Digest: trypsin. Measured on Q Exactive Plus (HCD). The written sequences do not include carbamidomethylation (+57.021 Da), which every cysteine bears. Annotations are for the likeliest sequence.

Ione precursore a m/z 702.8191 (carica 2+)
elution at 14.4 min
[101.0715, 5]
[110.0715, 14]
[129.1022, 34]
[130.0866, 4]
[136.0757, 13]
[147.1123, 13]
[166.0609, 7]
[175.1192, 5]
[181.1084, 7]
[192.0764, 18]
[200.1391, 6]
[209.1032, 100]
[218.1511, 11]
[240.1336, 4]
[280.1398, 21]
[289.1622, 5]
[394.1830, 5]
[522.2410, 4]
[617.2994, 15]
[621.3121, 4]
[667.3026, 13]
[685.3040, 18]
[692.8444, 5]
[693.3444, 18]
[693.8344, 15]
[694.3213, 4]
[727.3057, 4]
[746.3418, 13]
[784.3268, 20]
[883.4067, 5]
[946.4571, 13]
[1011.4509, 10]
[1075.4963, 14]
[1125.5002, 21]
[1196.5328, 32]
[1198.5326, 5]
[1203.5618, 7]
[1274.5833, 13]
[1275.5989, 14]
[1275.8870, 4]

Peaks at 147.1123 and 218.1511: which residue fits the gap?
The spacing of 71.0388 matches alanine (A), whose residue mass is 71.0371.

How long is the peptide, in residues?
Residue count: 14.

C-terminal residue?
K, lysine.

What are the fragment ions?
209.1032 [b2]; 129.1022 [y1-H2O]; 1196.5328 [y12]; 280.1398 [b3]; 1125.5002 [y11]; 784.3268 [y7]; 110.0715 [immonium H]; 667.3026 [y13^2]; 147.1123 [y1]; 136.0757 [immonium Y]; 218.1511 [y2]; 1011.4509 [y10]; 181.1084 [a2]; 883.4067 [y8]; 394.1830 [b4]; 130.0866 [y1-NH3]; 621.3121 [b7]; 727.3057 [y6]; 522.2410 [b6]

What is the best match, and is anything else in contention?
- AHANGAVGGCEYAK: confident
Likely co-fragmented peptide: KAQESLEAQENR (2+, m/z 701.85): 175.1192 [y1]; 200.1391 [b2]; 289.1622 [y2]; 617.2994 [y5]; 746.3418 [y6]; 946.4571 [y8]; 1075.4963 [y9]; 1203.5618 [y10]